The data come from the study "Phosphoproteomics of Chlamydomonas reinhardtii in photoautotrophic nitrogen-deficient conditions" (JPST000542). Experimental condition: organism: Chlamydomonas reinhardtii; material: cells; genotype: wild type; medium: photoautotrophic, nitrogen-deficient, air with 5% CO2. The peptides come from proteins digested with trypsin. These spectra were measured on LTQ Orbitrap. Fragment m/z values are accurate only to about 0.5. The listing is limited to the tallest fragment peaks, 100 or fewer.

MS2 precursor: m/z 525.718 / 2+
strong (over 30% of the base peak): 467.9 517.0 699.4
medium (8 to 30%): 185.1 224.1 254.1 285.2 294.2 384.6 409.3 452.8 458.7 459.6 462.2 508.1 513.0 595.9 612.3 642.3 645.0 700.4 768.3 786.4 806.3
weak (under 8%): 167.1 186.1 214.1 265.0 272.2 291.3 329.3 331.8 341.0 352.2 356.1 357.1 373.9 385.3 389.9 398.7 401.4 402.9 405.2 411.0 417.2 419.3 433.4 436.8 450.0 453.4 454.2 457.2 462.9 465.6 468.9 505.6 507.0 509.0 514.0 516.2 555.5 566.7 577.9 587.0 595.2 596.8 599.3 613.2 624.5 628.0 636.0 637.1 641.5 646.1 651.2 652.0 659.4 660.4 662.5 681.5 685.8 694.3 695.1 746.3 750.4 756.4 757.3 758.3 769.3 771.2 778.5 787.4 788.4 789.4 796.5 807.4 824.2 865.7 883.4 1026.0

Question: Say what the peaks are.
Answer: y2 at 294.2, y5 at 612.3, y6 at 699.4, y7 at 786.4, y8 at 883.4, b2 at 265.0, b7 at 757.3, y7-H2O at 768.3, b2-H3PO4 at 167.1, b3-H3PO4 at 254.1, b4-H3PO4 at 341.0, b7-H3PO4 at 659.4, b8-H3PO4 at 806.3, prec-H2O++ at 517.0, y5 isotope at 613.2, b7-H3PO4 isotope at 660.4, y6 isotope at 700.4, b7 isotope at 758.3, y7 isotope at 787.4, b8-H3PO4 isotope at 807.4

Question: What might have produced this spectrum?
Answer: S[+79.9663]PSSGNFFK
Confidence in the match: 98%

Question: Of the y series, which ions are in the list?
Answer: y2, y5, y6, y7 and y8.